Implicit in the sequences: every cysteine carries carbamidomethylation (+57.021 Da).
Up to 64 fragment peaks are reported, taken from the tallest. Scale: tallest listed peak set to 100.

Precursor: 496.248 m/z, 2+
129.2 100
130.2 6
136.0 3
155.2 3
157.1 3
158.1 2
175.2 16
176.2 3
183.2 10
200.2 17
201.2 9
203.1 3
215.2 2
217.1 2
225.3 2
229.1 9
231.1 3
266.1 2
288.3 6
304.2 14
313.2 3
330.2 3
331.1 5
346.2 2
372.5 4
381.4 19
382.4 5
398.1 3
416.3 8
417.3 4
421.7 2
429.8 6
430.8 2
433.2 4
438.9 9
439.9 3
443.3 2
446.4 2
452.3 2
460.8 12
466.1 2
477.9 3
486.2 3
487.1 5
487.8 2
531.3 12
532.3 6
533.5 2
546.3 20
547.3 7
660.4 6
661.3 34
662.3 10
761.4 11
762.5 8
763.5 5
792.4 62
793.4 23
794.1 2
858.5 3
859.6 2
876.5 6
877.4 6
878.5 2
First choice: AKMDLEER, probability 99%
Mods: none | Elemental formula: C40H70N12O15S | Calculated monoisotopic mass: 990.4804 Da | Backbone bonds with an ion: 7 of 7 | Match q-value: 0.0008 | From protein: Amyloid beta precursor like protein 1 (APLP1, P51693) | Protein positions: 313-320 | Protein's organism: Homo sapiens | Measured neutral mass: 990.481 Da | Residues whose order the peaks leave open: none
Fragment matches: 157.1 = y1-H2O | 175.2 = y1 | 183.2 = b2-NH3 | 200.2 = b2 | 304.2 = y2 | 313.2 = b3-H2O | 416.3 = y3-NH3 | 433.2 = y3 | 446.4 = b4 | 460.8 = y7++ | 531.3 = a5 | 546.3 = y4 | 547.3 = y4 M+1 | 661.3 = y5 | 662.3 = y5 M+1 | 792.4 = y6 | 793.4 = y6 M+1

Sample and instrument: Organism: Homo sapiens. Sample conditions: material: cerebrospinal fluid; time: first demyelinating attack. Digestion: trypsin. These spectra were measured on Orbitrap Fusion. Fragments were measured at unit resolution, so match them within 0.5 m/z.